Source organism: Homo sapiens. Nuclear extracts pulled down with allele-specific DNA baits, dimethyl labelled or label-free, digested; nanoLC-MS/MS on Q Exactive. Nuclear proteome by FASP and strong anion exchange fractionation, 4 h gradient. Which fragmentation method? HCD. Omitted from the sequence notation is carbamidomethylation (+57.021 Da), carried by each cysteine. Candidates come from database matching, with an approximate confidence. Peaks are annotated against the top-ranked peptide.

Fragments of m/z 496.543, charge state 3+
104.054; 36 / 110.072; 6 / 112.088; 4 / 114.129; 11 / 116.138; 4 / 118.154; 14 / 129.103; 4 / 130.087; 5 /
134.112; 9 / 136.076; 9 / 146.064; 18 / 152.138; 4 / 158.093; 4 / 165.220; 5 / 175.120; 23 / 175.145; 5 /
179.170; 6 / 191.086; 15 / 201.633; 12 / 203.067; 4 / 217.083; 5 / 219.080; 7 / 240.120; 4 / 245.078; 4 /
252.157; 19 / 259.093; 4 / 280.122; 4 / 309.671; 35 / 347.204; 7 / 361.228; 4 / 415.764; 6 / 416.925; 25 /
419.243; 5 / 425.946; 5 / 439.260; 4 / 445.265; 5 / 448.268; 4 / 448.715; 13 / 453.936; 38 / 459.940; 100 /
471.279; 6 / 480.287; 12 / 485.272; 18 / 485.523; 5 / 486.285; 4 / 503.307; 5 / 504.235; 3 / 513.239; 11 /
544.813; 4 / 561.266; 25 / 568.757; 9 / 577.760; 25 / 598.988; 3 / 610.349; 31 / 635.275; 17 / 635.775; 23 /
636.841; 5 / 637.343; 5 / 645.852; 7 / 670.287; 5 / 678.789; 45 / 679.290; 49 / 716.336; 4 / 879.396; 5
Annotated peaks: 175.120 y1+ +R, 347.204 y3+ +TA, 503.307 y4+ +R, 252.157 y4++, 309.671 y5++ +D, 448.715 y7++ +YD, 513.239 y8++ +E, 577.760 y9++ +E, 635.275 y10++ +D, 678.789 y11++ +S, 219.080 b2+ +MS, 158.093 y1-NH3+, 486.285 y4-NH3+, 716.336 y6-NH3+, 879.396 y7-NH3+, 504.235 y8-H2O++, 568.757 y9-H2O++, 191.086 a2+, 104.054 immonium M, 112.088 immonium R-NH3, 136.076 immonium Y, 635.775 y10++ isotope, 679.290 y11++ isotope
Rank 1: MSDEEYDDRTAR, 99%
PTMs: none; Elemental formula: C58H90N18O26S; Intensity explained: 45%; Taxon: Homo sapiens; Neutral mass: 1486.607 Da